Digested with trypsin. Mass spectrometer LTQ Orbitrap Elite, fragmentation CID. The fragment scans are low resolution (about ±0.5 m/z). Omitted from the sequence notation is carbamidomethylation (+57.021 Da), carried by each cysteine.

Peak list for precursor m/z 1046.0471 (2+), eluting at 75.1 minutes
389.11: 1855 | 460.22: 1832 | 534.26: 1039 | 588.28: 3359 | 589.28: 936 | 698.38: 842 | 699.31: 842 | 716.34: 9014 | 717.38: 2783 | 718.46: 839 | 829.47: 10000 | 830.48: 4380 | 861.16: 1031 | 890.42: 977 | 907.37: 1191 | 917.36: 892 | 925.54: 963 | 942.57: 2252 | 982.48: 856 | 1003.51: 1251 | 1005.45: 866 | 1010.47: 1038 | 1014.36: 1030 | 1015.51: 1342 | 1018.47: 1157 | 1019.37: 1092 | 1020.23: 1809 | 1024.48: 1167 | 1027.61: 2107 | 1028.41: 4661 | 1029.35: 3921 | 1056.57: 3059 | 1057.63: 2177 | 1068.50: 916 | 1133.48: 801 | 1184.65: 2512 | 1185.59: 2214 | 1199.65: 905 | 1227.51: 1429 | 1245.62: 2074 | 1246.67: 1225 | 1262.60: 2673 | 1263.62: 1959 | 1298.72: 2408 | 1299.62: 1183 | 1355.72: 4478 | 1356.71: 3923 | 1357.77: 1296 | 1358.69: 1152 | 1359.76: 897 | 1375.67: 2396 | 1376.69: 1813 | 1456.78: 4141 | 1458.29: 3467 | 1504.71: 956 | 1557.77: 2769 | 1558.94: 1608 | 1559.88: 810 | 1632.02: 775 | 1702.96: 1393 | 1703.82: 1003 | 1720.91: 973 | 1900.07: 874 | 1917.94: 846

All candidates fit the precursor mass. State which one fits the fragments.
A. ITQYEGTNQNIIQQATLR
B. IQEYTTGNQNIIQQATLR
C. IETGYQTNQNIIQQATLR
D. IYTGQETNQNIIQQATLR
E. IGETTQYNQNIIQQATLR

Candidate B. Counting the matched b and y ions gives 15 for A, 21 for B, 14 for C, 14 for D and 14 for E.

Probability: 99%
Fragment assignments: y3 = 389.11, y4 = 460.22, b4 = 534.26, y5 = 588.28, y5 isotope = 589.28, y6-18 = 698.38, y6-17 = 699.31, y6 = 716.34, y6 isotope = 717.38, y7 = 829.47, y7 isotope = 830.48, y15(2+) = 861.16, b8-17 = 890.42, b8 = 907.37, y8-17 or y16(2+) = 925.54, y8 = 942.57, b9-17 = 1018.47, y9 = 1056.57, y9 isotope = 1057.63, y10 = 1184.65, y10 isotope = 1185.59, b11-17 = 1245.62, b11-17 isotope = 1246.67, b11 = 1262.60, b11 isotope = 1263.62, y11 = 1298.72, y11 isotope = 1299.62, y12 = 1355.72, y12 isotope = 1356.71, b12 = 1375.67, b12 isotope = 1376.69, y13 = 1456.78, y14 = 1557.77, y14 isotope = 1558.94, b14 = 1632.02, b15 or y15-18 = 1702.96, y15 = 1720.91